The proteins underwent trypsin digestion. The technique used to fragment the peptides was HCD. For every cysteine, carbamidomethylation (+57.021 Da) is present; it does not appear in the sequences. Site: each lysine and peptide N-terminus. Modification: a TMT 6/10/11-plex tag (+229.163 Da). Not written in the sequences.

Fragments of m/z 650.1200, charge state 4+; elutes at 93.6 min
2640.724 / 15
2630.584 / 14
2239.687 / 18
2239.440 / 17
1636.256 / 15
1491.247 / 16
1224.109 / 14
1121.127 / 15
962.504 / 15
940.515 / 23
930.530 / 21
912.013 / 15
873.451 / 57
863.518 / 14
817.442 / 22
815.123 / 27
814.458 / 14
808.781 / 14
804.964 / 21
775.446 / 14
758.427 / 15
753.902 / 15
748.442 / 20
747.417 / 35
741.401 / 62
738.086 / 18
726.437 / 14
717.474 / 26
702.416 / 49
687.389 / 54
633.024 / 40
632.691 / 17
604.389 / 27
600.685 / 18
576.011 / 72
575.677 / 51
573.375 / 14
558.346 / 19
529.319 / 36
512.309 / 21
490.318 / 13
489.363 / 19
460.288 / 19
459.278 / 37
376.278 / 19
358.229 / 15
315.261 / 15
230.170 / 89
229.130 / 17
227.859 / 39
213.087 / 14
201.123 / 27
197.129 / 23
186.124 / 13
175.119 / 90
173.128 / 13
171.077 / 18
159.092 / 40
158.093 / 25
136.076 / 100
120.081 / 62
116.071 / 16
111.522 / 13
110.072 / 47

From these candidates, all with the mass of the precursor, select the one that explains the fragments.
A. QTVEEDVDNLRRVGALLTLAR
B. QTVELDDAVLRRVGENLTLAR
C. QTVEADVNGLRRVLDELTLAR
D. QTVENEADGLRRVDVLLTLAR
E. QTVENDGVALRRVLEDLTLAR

Answer: C, QTVEADVNGLRRVLDELTLAR.

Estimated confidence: almost certain, 99%
Peaks accounted for:
y1+ 175.119
y4+ 460.288
y5+ 573.375
y6+ 702.416
y7+ 817.442
y8+ 930.530
y15+++ 575.677
y20+++ 747.417
b1+ 358.229
b2+ 459.278
b3+ 558.346
b4+ 687.389
b5+ 758.427
b6+ 873.451
b15+++ 632.691
y1-NH3+ 158.093
y2-NH3+ 229.130
y14-NH3++ 804.964
y16-NH3++ 912.013
b5-NH3+ 741.401
whole tag 230.170
y15+++ isotope 576.011